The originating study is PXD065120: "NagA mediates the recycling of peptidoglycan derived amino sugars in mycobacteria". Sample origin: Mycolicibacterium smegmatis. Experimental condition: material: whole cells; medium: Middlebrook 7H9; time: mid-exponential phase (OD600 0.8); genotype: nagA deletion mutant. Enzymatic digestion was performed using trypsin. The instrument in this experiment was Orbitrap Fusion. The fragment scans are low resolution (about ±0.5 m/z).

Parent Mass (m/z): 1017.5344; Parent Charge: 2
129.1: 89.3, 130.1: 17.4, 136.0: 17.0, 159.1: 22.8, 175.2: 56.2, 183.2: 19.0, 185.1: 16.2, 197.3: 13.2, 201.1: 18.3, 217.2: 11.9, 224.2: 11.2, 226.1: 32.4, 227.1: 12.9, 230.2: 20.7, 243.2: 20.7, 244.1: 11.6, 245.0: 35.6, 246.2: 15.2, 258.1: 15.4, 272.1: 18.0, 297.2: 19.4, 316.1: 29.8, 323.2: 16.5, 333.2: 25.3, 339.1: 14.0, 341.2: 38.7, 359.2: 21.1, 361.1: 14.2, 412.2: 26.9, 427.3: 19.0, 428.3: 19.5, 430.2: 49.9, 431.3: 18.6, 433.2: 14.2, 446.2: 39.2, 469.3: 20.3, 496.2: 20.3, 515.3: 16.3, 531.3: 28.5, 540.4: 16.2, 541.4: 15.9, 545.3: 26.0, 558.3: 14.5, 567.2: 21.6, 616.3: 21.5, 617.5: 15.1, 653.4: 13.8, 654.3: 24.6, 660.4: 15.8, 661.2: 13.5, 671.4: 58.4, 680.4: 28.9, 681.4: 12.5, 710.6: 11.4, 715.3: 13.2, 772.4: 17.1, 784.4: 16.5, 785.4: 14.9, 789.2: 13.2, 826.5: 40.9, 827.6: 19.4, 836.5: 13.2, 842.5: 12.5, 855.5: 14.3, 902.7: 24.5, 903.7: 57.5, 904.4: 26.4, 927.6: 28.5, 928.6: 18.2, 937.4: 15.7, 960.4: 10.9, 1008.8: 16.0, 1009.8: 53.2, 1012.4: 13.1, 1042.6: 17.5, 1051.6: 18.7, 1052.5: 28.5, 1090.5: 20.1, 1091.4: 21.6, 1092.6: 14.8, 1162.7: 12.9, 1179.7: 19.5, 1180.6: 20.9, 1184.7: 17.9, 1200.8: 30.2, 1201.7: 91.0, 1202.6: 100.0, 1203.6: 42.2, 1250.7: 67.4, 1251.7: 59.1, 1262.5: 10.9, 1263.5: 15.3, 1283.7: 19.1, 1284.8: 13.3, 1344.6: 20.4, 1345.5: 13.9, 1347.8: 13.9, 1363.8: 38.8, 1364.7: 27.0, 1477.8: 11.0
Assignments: 175.2 y1; 245.0 b2; 316.1 b3; 412.2 b4-H2O; 430.2 b4; 431.3 b4 isotope; 469.3 y9++; 496.2 y4; 558.3 b5; 567.2 y5; 653.4 b6-H2O; 654.3 b6-NH3; 671.4 b6; 680.4 y6; 681.4 y6 isotope; 784.4 b7; 836.5 y8; 855.5 b8; 937.4 y9; 1008.8 p-H2O++; 1051.6 y10; 1162.7 y11-NH3; 1179.7 y11; 1180.6 b11-H2O; 1250.7 y12; 1251.7 y12 isotope; 1363.8 y13; 1364.7 y13 isotope
Suggested sequence: DEANKLLAQNTGVIASFSR (99%)
Modified residues: none
Chemical formula: C87H144N26O30
Monoisotopic mass: 2033.0542 Da
Error: +0.0 ppm
Bonds covered: 14 of 18
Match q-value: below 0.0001
Source protein: Fructose-bisphosphate aldolase class 1 (MSMEG_3507, A0QY23)
Species: Mycolicibacterium smegmatis
Observed mass: 2033.054 Da
Stretches of unproven order: D1-E2, G12-V13, S16-S18